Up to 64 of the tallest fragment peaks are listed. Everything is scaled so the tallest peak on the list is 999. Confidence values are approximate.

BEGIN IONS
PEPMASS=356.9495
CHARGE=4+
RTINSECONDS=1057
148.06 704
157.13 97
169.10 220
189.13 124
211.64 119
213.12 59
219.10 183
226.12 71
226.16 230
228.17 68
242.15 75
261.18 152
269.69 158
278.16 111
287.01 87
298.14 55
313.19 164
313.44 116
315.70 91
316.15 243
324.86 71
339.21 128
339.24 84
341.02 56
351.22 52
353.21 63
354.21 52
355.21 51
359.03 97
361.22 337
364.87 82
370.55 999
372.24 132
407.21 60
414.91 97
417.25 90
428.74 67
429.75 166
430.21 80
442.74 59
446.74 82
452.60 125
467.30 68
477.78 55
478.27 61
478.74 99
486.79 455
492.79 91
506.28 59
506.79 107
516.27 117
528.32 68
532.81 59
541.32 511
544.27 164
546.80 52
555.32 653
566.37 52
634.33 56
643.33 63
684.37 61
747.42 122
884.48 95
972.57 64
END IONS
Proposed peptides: {"PKIQVYSRHPAE": "confident, 99%"}
Modified residues: none
Calculated monoisotopic mass: 1423.7572 Da
Mass error: +8.2 ppm
Intensity explained: 50%
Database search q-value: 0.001
Fragment ions:
148.06  y1
169.10  int. PA
219.10  y2
226.16  b2
242.15  int. IQ
298.14  y3-H2O
316.15  y3
324.86  b8^3
339.24  b3
370.55  b9^3
407.21  int. YSR
430.21  y7^2
467.30  b4
477.78  b8-H2O^2
478.27  b8-NH3^2
486.79  b8^2
506.28  int. VYSR
544.27  int. YSRH
546.80  b9-NH3^2
555.32  b9^2
566.37  b5
972.57  b8

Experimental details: The sample was obtained from Homo sapiens. Conditions of this sample: strain: Karpas-1106P; material: cells (cell line); health: primary mediastinal large B-cell lymphoma; extract: HLA class-I bound peptides (W6/32 immunopurification). No protease step here; the peptides were measured undigested. Data were collected with HCD fragmentation on Q Exactive.